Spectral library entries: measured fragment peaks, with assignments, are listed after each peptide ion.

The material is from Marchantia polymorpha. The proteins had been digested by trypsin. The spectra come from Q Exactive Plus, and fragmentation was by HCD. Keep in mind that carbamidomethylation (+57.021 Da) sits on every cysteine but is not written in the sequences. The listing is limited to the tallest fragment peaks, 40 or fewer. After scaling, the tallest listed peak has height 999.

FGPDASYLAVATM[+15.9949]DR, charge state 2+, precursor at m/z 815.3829
120.081 303 imm F
129.102 192
136.076 154 imm Y
175.119 442 y1
199.180 214
213.086 382 int(PD)
227.175 119
270.108 310 int(GPD)
272.171 182
284.123 275 int(PDA)
341.145 181 int(GPDA)
371.166 152
399.166 155 b4-H2O
417.175 217 b4
460.219 304 a5
488.212 195 b5
538.225 269 y4
545.266 245 y5-CH4SO
609.265 652 y5
644.332 237 y6-CH4SO
644.815 184
704.329 158 y13-H2O 2+
708.332 611 y6
713.339 220 y13 2+
715.372 394 y7-CH4SO
760.425 120
779.369 999 y7
828.454 396 y8-CH4SO
892.453 758 y8
893.440 154
991.521 298 y9-CH4SO
1041.499 158
1055.517 586 y9
1078.550 420 y10-CH4SO
1142.549 771 y10
1143.536 121
1149.587 149 y11-CH4SO
1213.583 237 y11
1288.612 247
1328.628 130
Chance of being right: 99%

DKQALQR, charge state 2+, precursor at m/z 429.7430
101.070 51 imm Q
122.081 47
129.102 847
130.085 39
147.112 79
149.044 75
167.054 243
175.118 151 y1
184.107 63
198.122 40
209.090 158
218.148 36
222.122 44
225.041 51
226.117 350 b2-H2O
227.101 54 b2-NH3
244.128 180 b2
256.201 35
286.150 40 y2-NH3
299.174 41
303.174 74 y2
313.184 33 int(QAL)
341.015 57
354.174 47 b3-H2O
354.706 33
359.026 999
363.714 52 y6-NH3 2+
372.185 94 b3
372.227 136 y6 2+
377.220 60
377.714 46
386.200 41
412.254 41
416.259 148 y3
420.736 66 parent-H2O 2+
421.227 120 parent-NH3 2+
487.295 654 y4
597.341 68
598.328 193 y5-NH3
615.353 845 y5
Chance of being right: 99%

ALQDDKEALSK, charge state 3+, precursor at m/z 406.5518
101.071 174 imm Q
104.071 120
112.087 107
120.081 196
128.094 142
129.102 578 y1-H2O
130.086 250 y1-NH3
136.076 333
143.118 100
147.113 448 y1
157.133 999 a2
171.149 322
175.119 569
185.128 150 b2
193.096 177
199.144 100
216.135 101 y2-H2O
232.141 133
233.164 109
234.144 304 y2
290.145 130
291.671 110
311.134 101
328.174 130
373.255 152
395.719 126 y7 2+
398.244 401
418.265 105 y4
453.232 129 y8 2+
486.338 116
508.255 467 y9-H2O 2+
508.749 601 y9-NH3 2+
517.263 131 y9 2+
532.273 142
547.315 286
582.334 103
613.294 101
614.396 114
740.303 116
905.455 106 y8
Chance of being right: 99%

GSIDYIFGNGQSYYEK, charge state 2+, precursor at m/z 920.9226
129.100 49
132.502 68
136.074 148 imm Y
147.110 97 y1
229.118 92 int(ID)
240.134 163 b3-H2O
249.159 76 int(YI-CO)
251.102 76 int(SY)
258.144 110 b3
276.155 75 y2
277.154 55 int(YI)
279.097 151 int(DY)
316.151 50 int(SID)
355.161 84 b4-H2O
373.171 233 b4
392.181 160 int(IDY)
405.140 129
423.150 70
439.218 161 y3
441.233 92
490.229 76
491.213 75
508.240 108 a5
518.223 213 b5-H2O
536.234 233 b5
602.281 103 y4
603.314 51
631.308 68 b6-H2O
649.320 59 b6
689.312 176 y5
874.392 176 y7
988.435 121 y8
1028.425 65 y9-NH3
1045.456 624 y9
1174.519 50 y10-H2O
1175.501 94 y10-NH3
1192.524 999 y10
1305.608 332 y11
1468.672 100 y12
1583.700 95 y13
Chance of being right: 99%